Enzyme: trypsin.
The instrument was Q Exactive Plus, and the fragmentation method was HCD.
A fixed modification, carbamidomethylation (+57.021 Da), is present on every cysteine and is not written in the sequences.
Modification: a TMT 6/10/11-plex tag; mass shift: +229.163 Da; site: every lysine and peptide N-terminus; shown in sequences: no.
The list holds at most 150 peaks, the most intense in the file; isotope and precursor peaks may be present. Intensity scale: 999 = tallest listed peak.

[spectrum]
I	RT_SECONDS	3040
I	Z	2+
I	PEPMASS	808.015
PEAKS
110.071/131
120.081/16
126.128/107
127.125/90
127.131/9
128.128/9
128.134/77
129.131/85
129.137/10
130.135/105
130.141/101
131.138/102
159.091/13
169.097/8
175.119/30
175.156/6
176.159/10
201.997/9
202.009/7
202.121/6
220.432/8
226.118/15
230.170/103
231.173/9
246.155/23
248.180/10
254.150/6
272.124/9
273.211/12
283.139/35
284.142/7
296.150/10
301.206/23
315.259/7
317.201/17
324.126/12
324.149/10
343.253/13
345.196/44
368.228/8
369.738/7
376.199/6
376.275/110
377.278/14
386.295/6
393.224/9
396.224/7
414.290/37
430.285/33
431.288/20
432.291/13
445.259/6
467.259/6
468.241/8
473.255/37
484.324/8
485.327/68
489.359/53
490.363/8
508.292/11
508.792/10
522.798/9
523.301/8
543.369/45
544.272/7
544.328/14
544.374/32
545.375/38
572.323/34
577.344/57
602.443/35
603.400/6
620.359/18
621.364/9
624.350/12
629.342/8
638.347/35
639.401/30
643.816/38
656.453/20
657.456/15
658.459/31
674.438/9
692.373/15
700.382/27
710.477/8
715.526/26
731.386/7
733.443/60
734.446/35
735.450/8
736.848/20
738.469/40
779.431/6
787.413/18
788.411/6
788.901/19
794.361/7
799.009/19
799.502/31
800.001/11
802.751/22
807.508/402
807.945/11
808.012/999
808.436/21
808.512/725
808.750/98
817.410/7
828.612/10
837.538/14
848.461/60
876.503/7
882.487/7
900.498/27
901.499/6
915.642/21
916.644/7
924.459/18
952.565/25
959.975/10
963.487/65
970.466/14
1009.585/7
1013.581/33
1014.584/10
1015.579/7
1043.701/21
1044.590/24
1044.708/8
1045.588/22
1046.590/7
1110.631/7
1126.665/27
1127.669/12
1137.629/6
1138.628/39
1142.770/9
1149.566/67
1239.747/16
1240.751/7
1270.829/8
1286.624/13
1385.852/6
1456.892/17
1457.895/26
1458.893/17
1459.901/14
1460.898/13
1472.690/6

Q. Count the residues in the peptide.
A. A total of 10 residues.

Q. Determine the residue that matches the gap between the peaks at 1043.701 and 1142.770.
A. The gap is 99.069, which matches valine (V), residue mass 99.068.

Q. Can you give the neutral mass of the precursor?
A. 1614.015 Da; that is (m/z − 1.00728) times 2.

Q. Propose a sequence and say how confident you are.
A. DQVQSLLLLK (prob. 0.99)

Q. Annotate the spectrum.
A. 376.28 = y1 +K; 489.36 = y2 +L; 602.44 = y3 +L; 715.53 = y4 +L; 828.61 = y5 +L; 915.64 = y6 +S; 1043.70 = y7 +Q; 1142.77 = y8 +V; 1270.83 = y9 +Q; 345.20 = b1 +D; 473.26 = b2 +Q; 572.32 = b3 +V; 700.38 = b4 +Q; 787.41 = b5 +S; 900.50 = b6 +L; 1013.58 = b7 +L; 1126.67 = b8 +L; 1239.75 = b9 +L; 882.49 = b6-H2O; 317.20 = a1; 445.26 = a2; 544.33 = a3; 799.01 = p-H2O++; 799.50 = p-NH3++; 808.01 = p++; 230.17 = whole tag; 126.13 = reporter ion; 127.13 = reporter ion; 127.13 = reporter ion; 128.13 = reporter ion; 128.13 = reporter ion; 129.13 = reporter ion; 129.14 = reporter ion; 130.14 = reporter ion; 130.14 = reporter ion; 131.14 = reporter ion; 231.17 = whole tag isotope; 377.28 = y1 isotope; 490.36 = y2 isotope; 788.41 = b5 isotope; 800.00 = p-NH3++ isotope; 808.51 = p++ isotope; 901.50 = b6 isotope; 916.64 = y6 isotope; 1014.58 = b7 isotope; 1015.58 = b7 2nd isotope; 1044.71 = y7 isotope; 1127.67 = b8 isotope; 1240.75 = b9 isotope

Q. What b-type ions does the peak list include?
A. b1, b2, b3, b4, b5, b6, b7, b8 and b9.